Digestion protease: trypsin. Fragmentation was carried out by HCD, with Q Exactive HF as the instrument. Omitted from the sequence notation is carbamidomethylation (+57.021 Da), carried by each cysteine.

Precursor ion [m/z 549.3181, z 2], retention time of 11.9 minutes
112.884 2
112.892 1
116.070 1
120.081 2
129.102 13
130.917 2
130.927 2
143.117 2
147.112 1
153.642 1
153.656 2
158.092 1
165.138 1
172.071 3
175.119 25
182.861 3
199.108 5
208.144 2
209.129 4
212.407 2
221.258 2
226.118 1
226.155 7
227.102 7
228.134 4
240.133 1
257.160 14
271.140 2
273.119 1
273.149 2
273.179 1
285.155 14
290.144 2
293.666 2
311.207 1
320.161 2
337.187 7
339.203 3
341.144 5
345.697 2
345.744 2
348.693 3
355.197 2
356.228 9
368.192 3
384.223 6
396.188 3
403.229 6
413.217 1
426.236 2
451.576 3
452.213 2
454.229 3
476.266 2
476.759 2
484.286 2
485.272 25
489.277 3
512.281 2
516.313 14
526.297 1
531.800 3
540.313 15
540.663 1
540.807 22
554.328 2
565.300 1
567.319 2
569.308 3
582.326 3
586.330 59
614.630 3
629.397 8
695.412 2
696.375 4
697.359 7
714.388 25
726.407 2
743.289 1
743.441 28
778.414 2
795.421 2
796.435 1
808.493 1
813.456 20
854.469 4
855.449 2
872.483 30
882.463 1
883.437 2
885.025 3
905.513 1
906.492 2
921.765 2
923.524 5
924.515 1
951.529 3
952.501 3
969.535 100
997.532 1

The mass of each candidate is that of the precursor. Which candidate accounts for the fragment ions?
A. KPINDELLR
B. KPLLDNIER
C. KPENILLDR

The peptide is KPENILLDR (C).

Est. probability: 99%
Matched peaks:
175.119 y1
290.144 y2
403.229 y3
516.313 y4
629.397 y5
743.441 y6
872.483 y7
969.535 y8
485.272 y8(2+)
226.155 b2
355.197 b3
582.326 b5
695.412 b6
808.493 b7
923.524 b8
158.092 y1-17
273.119 y2-17
726.407 y6-17
854.469 y7-18
855.449 y7-17
951.529 y8-18
952.501 y8-17
476.266 y8-18(2+)
476.759 y8-17(2+)
208.144 b2-18
209.129 b2-17
337.187 b3-18
452.213 b4-17
226.118 b4-18(2+)
565.300 b5-17
339.203 b6-18(2+)
905.513 b8-18
906.492 b8-17
554.328 a5
540.313 parent-18(2+)
540.807 parent-17(2+)
199.108 internal-PE-28
227.102 internal-PE
228.134 internal-NI
341.144 internal-PEN
454.229 internal-PENI